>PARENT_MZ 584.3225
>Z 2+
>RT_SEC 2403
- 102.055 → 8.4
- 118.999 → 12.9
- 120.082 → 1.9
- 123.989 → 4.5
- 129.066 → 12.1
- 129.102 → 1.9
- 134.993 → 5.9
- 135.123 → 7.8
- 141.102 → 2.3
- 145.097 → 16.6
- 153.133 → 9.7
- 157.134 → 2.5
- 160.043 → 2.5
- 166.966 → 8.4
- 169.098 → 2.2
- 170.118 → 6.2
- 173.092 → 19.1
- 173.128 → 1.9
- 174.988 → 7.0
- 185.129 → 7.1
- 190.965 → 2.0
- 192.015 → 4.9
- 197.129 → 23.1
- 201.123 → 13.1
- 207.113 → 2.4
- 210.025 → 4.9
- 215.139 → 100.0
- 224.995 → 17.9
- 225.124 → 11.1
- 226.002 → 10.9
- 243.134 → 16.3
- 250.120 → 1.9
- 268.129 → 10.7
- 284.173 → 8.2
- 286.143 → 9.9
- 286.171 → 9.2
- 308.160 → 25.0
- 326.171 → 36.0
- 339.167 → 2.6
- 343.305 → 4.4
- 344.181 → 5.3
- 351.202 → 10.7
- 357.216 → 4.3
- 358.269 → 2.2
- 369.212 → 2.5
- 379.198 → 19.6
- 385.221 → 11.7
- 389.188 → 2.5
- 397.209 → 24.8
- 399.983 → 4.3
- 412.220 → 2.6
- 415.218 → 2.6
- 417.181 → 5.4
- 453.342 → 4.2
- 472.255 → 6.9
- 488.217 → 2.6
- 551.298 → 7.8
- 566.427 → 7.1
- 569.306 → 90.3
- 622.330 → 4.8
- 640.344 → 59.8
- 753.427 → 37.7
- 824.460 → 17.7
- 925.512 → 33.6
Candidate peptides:
  EITALAPSTMK[Label:13C(6)] (prob. 99%)
Mods: a heavy SILAC label on K11
Chemical formula: C44[13C]6H88N12O17S
Intensity explained: 68%
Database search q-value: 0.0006
Measured neutral mass: 1166.630 Da
Order not shown by the fragments: E1-I2
Fragment assignments: 215.14 a2, 569.31 y5, 640.34 y6, 753.43 y7, 326.17 b3-H2O, 925.51 y9, 397.21 b4-H2O, 173.09 int. TA, 824.46 y8, 145.10 int. TA-CO, 243.13 b2, 385.22 y3, 225.12 b2-H2O, 153.13 y1, 102.06 a1, 284.17 y2, 135.12 y1-H2O, 551.30 y5-H2O, 185.13 int. AL, 472.26 y4, 417.18 int. PSTM, 344.18 b3, 622.33 y6-H2O, 357.22 int. TALA, 415.22 b4, 369.21 int. LAPS, 157.13 int. AL-CO, 141.10 int. AP-CO, 169.10 int. AP

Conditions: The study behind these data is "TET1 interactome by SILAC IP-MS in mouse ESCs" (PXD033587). The material is from Mus musculus. The study asks whether TET1 has catalytic activity-independent functions at bivalent genes in mouse embryonic stem cells by mapping its protein interactome. FLAG-tagged TET1 immunoprecipitates were compared with empty-vector immunoprecipitates by SILAC, in two label-swapped biological replicates. Proteins were cut into peptides with trypsin. The instrument in this experiment was LTQ Orbitrap Velos; ions were fragmented by HCD.